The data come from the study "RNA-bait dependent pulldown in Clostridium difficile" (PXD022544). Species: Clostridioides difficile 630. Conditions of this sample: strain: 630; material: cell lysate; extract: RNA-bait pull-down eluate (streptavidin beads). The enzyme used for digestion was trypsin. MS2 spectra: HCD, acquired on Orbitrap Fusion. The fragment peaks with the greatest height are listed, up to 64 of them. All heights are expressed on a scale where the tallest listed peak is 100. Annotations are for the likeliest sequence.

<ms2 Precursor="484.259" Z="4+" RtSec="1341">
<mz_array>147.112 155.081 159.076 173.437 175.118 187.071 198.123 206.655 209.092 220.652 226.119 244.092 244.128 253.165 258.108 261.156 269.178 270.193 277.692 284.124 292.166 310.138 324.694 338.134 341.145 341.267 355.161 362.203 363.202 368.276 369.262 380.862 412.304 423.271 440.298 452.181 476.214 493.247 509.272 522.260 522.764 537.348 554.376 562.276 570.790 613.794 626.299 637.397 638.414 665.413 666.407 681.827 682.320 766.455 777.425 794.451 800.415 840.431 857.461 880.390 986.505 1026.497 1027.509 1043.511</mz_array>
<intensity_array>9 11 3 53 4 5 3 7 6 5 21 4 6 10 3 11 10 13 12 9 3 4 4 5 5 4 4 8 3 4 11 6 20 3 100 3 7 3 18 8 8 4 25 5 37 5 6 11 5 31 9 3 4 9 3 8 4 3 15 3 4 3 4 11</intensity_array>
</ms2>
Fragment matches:
440.298 b4
570.790 y10++
665.413 b6
226.119 int PQ
412.304 a4
509.272 y4
857.461 y7
270.193 b2
369.262 b3
261.156 y2
1043.511 y9
155.081 int PG
269.178 b5++
253.165 b2-NH3
147.112 y1
284.124 int EPG
766.455 a7
362.203 y3
522.764 y9++ 13C
522.260 y9++
794.451 b7
244.128 y2-NH3
380.862 y10+++
626.299 y11-H2O++
562.276 y10-NH3++
187.071 int GE
220.652 b4++
341.145 int PGEG
355.161 int PQE
341.267 a3
244.092 int GEG
324.694 b6-NH3++
537.348 b5
800.415 y6
986.505 y8
1027.509 y9-NH3 13C
292.166 int YK
1026.497 y9-NH3
423.271 b4-NH3
777.425 b7-NH3
198.123 int PQ-CO
840.431 y7-NH3
258.108 int QE
159.076 int GE-CO
Proposed sequence: IRVAPQEPGEGYKFTNK (0.99)
Modified residues: none | Calculated monoisotopic mass: 1933.0058 Da | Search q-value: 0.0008 | Protein: Elongation factor G (fusA, Q18CF4)